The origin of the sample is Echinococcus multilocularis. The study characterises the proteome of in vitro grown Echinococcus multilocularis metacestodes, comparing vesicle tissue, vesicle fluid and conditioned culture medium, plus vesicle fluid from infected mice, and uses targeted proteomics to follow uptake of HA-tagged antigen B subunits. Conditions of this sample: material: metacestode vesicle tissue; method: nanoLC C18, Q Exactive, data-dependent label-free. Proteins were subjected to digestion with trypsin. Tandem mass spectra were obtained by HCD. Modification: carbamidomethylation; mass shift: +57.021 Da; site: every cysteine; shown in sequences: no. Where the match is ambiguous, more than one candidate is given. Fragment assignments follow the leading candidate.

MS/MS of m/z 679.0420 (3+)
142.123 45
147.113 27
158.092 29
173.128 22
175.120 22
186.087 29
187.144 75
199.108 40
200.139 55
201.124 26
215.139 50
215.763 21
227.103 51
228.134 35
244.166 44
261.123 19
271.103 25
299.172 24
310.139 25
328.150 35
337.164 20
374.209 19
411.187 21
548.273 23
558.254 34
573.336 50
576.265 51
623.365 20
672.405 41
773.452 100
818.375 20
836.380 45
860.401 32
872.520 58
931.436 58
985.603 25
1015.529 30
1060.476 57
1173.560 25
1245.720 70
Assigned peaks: 147.113 y1 +K | 244.166 y2 +P | 573.336 y5 +NSK | 672.405 y6 +V | 773.452 y7 +T | 872.520 y8 +V | 985.603 y9 +L | 1245.720 y11 +PY | 623.365 y11²⁺ | 215.139 b2 +IT | 187.144 a2 | 310.139 internal-TPE-H2O | 328.150 internal-TPE | 374.209 internal-PYL | 576.265 internal-PETTF
Proposed peptide: ITPETTFPYLVTVNSKPK 0.99
Modified residues: none
Elemental formula: C95H151N21O28
Calculated mass: 2034.1037 Da
Mass error: +0.2 ppm
Cleavages seen: 9 of 17
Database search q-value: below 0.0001
Species: Echinococcus multilocularis
Observed mass: 2034.104 Da